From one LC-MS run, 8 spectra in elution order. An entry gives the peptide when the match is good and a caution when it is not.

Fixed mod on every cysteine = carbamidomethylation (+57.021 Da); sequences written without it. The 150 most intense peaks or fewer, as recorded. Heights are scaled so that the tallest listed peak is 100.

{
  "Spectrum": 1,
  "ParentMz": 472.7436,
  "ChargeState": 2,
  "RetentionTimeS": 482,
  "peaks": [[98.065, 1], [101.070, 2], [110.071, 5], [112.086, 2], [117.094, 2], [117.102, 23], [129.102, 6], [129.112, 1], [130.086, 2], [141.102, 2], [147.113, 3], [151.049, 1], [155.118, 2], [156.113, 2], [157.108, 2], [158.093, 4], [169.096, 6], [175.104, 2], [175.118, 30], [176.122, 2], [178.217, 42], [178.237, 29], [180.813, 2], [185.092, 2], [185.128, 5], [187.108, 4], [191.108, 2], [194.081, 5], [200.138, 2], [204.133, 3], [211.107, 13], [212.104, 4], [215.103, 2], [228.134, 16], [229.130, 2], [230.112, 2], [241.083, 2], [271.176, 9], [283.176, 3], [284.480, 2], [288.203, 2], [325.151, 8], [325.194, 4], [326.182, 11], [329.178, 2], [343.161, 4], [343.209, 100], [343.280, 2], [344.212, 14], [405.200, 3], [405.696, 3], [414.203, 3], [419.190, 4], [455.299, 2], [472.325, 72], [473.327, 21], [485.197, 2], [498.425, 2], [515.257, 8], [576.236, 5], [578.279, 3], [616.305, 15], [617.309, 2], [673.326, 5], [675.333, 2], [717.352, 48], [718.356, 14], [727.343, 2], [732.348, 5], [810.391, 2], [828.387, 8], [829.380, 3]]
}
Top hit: VQTTGDPAR (almost certain)
Molecular formula: C38H65N13O15
Bond coverage: 5 of 8
Assignments:
mz,ion
175.118,y1
343.209,y3
515.257,y5
616.305,y6
717.352,y7
228.134,b2
329.178,b3
157.108,y1-H2O
158.093,y1-NH3
229.130,y2-NH3
326.182,y3-NH3
828.387,y8-NH3
414.203,y8-H2O++
211.107,b2-NH3
200.138,a2
141.102,PA-CO internal
169.096,PA internal
212.104,QT-H2O internal
230.112,QT internal
101.070,Q immonium
112.086,R-NH3 immonium
176.122,y1 isotope
344.212,y3 isotope
617.309,y6 isotope
718.356,y7 isotope

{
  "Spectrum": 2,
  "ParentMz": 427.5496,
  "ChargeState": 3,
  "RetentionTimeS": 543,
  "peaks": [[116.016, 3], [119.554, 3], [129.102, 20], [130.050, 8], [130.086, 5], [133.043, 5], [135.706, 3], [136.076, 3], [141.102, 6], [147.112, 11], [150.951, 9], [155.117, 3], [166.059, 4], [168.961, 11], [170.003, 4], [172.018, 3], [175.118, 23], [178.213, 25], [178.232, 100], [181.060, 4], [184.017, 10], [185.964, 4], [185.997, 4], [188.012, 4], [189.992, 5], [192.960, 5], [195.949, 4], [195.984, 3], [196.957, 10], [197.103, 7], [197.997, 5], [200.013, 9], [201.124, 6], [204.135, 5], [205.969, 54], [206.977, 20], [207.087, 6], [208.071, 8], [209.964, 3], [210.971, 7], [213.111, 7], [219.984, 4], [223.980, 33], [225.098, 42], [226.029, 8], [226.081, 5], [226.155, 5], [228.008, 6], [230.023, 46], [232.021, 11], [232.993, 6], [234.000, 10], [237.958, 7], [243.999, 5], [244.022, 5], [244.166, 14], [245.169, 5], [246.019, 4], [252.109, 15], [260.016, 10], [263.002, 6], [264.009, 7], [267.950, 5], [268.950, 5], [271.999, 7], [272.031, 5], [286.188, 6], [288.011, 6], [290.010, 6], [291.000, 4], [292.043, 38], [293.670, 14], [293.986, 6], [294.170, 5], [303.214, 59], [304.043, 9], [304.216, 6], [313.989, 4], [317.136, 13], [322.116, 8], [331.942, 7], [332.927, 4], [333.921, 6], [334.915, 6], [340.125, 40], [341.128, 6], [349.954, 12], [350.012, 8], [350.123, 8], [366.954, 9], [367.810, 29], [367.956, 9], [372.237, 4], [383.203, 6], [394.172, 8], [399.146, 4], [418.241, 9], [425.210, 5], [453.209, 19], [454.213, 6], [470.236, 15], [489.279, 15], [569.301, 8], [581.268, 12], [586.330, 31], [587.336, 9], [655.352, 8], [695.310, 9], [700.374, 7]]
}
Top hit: SHDLQNPADKR (almost certain)
Molecular formula: C52H85N19O19
Bond coverage: 9 of 10
Assignments:
mz,ion
175.118,y1
303.214,y2
418.241,y3
489.279,y4
586.330,y5
293.670,y5++
700.374,y6
225.098,b2
340.125,b3
453.209,b4
581.268,b5
695.310,b6
286.188,y2-NH3
569.301,y5-NH3
207.087,b2-H2O
322.116,b3-H2O
197.103,a2
294.170,y5++ isotope
304.216,y2 isotope
341.128,b3 isotope
454.213,b4 isotope
587.336,y5 isotope

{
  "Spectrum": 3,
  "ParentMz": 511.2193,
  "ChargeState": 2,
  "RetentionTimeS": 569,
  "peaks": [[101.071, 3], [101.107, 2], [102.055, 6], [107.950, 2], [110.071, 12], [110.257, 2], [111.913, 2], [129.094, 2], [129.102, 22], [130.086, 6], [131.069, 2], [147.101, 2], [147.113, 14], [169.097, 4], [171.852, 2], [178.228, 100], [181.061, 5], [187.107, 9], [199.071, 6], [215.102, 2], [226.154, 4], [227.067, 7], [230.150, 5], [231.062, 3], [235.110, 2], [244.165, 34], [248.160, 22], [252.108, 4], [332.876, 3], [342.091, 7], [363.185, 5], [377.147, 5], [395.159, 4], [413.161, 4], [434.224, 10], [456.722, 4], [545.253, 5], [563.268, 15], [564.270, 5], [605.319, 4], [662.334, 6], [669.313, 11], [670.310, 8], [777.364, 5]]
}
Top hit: EDDVEADTK (almost certain)
Molecular formula: C40H64N10O21
Bond coverage: 7 of 8
Assignments:
mz,ion
147.113,y1
248.160,y2
363.185,y3
434.224,y4
563.268,y5
662.334,y6
777.364,y7
129.102,y1-H2O
130.086,y1-NH3
230.150,y2-H2O
545.253,y5-H2O
227.067,b2-H2O
342.091,b3-H2O
102.055,a1
101.107,K immonium
564.270,y5 isotope

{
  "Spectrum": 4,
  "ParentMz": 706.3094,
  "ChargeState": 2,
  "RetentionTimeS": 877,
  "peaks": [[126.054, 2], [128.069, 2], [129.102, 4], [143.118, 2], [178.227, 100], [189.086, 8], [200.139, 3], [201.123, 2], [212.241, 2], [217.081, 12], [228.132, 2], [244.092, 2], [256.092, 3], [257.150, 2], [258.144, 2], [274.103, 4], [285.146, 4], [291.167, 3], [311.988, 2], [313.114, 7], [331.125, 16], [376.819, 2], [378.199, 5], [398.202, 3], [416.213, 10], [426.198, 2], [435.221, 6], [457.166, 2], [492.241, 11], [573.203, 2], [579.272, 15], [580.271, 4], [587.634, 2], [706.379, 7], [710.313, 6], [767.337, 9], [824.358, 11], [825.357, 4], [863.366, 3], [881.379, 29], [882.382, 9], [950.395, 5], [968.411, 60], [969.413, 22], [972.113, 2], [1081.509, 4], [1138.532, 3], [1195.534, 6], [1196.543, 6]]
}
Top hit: SEGGISGGGMSGGSGSK (almost certain)
Molecular formula: C53H90N18O25S
Bond coverage: 13 of 16
Assignments:
mz,ion
291.167,y3
378.199,y4
435.221,y5
492.241,y6
579.272,y7
710.313,y8
767.337,y9
824.358,y10
881.379,y11
968.411,y12
1195.534,y15
217.081,b2
274.103,b3
331.125,b4
129.102,y1-H2O
863.366,y11-H2O
950.395,y12-H2O
256.092,b3-H2O
313.114,b4-H2O
426.198,b5-H2O
189.086,a2
201.123,IS internal
244.092,EGG internal
258.144,GIS internal
580.271,y7 isotope
825.357,y10 isotope
882.382,y11 isotope
969.413,y12 isotope
1196.543,y15 isotope

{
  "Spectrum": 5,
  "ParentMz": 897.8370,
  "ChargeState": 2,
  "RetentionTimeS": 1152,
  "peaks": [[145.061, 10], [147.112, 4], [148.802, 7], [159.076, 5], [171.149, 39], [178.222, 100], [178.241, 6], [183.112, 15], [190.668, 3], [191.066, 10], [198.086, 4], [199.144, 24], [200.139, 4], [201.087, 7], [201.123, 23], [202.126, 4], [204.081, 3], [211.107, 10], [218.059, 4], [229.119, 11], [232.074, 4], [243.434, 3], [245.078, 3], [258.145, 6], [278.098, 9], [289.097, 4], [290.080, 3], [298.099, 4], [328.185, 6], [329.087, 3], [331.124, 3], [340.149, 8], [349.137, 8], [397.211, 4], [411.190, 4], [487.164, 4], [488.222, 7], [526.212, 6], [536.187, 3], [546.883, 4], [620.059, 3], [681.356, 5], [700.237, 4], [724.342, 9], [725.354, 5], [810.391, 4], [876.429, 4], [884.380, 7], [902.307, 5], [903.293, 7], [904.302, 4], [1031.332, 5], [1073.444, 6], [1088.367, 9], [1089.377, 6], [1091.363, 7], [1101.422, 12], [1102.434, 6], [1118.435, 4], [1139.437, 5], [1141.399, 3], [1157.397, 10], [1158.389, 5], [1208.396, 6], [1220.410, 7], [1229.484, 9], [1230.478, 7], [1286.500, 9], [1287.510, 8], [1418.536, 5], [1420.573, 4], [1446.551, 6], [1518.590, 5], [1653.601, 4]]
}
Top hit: VVECVHCGCQGCASGD (almost certain)
Molecular formula: C67H107N23O27S4
Bond coverage: 12 of 15
Assignments:
mz,ion
191.066,y2
278.098,y3
349.137,y4
1208.396,y11
199.144,b2
328.185,b3
488.222,b4
724.342,b6
884.380,b7
1101.422,b9
1229.484,b10
1286.500,b11
1446.551,b12
331.124,y4-H2O
171.149,a2
1418.536,a12
289.097,GCA internal
1102.434,b9 isotope
1230.478,b10 isotope
1287.510,b11 isotope

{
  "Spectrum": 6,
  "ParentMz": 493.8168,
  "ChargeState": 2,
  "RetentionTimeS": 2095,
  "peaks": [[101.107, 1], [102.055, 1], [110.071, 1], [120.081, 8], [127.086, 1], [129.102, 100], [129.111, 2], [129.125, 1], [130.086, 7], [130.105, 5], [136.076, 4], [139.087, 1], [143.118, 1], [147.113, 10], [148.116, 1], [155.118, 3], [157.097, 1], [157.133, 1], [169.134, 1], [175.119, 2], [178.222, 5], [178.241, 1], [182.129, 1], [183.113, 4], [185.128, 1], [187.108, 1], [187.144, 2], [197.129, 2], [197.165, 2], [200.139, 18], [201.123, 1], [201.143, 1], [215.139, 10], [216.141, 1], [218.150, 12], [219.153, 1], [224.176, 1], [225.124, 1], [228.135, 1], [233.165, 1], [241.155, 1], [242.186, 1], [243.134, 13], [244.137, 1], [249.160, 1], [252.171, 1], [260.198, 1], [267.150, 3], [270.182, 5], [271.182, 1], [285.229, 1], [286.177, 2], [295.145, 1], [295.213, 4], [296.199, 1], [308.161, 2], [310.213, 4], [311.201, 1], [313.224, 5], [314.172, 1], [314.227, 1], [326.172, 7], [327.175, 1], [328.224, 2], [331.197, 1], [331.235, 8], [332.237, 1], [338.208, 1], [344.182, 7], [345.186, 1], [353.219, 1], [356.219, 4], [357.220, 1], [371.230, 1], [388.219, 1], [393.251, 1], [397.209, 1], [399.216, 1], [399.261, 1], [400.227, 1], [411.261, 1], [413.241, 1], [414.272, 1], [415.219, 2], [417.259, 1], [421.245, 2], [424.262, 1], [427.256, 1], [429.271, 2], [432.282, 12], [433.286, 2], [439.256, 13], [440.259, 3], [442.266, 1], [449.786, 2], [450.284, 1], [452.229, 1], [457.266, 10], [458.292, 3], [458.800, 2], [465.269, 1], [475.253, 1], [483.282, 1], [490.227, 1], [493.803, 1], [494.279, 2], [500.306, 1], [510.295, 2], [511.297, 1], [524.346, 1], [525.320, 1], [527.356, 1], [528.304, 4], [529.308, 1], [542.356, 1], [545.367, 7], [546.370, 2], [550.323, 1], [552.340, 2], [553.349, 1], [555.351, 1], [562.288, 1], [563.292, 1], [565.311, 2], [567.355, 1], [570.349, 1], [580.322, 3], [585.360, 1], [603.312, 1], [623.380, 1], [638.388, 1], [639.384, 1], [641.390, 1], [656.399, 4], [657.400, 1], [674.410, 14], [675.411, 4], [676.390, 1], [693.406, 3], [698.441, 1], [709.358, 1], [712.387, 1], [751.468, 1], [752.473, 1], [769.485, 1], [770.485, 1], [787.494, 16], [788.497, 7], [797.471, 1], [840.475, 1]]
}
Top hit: AKIEITLAK (almost certain)
Molecular formula: C45H83N11O13
Bond coverage: 7 of 8
Assignments:
mz,ion
147.113,y1
218.150,y2
331.235,y3
432.282,y4
545.367,y5
674.410,y6
787.494,y7
200.139,b2
313.224,b3
442.266,b4
555.351,b5
656.399,b6
769.485,b7
129.102,y1-H2O
130.086,y1-NH3
201.123,y2-NH3
414.272,y4-H2O
527.356,y5-H2O
449.786,y8-NH3++
182.129,b2-H2O
183.113,b2-NH3
295.213,b3-H2O
296.199,b3-NH3
638.388,b6-H2O
751.468,b7-H2O
285.229,a3
286.177,TLA internal
310.213,ITL-H2O internal
326.172,EIT-H2O internal
328.224,ITL internal
338.208,IEI-H2O internal
344.182,EIT internal
353.219,KIE-H2O internal
356.219,IEI internal
371.230,KIE internal
399.261,ITLA internal
457.266,IEIT internal
101.107,K immonium
102.055,E immonium
148.116,y1 isotope
201.143,b2 isotope
219.153,y2 isotope
314.227,b3 isotope
327.175,EIT-H2O internal isotope
332.237,y3 isotope
345.186,EIT internal isotope
357.220,IEI internal isotope
433.286,y4 isotope
450.284,y8-NH3++ isotope
546.370,y5 isotope
657.400,b6 isotope
675.411,y6 isotope
752.473,b7-H2O isotope
770.485,b7 isotope
788.497,y7 isotope

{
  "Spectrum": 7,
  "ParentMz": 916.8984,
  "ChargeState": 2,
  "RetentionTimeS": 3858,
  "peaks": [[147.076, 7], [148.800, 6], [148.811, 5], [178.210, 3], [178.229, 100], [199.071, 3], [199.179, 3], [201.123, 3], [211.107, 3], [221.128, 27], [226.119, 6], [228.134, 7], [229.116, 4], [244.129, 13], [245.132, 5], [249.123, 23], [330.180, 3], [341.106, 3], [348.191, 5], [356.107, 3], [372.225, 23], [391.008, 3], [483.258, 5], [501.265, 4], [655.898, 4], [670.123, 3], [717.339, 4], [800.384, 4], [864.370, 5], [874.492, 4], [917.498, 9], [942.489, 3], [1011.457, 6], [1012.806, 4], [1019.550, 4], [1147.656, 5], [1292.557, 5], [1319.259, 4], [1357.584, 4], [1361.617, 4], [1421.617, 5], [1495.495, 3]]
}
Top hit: TFVEEDTFM(ox)TDEPGAK (highly likely)
Molecular formula: C79H117N17O31S
Bond coverage: 7 of 15
Assignments:
mz,ion
372.225,y4
501.265,y5
717.339,y7
864.370,y8
1011.457,y9
249.123,b2
348.191,b3
201.123,y2-NH3
483.258,y5-H2O
1292.557,y12-CH4SO
330.180,b3-H2O
221.128,a2
226.119,PGA internal

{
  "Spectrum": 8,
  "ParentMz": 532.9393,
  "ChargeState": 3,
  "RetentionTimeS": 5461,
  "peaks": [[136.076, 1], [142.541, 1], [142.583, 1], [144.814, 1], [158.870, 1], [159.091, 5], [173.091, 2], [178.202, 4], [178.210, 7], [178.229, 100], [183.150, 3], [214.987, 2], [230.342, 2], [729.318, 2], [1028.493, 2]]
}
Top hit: TAWPLSVIDTHNDK (about even)
Assignments:
mz,ion
729.318,y6
1028.493,y9
173.091,b2
159.091,W immonium

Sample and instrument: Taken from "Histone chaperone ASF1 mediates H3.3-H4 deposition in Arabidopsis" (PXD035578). Sample origin: Arabidopsis thaliana. Sample conditions: strain: Col-0; method: IP-MS, 140 min gradient, Orbitrap. The protein sample was treated with trypsin for digestion. Fragmentation type: HCD.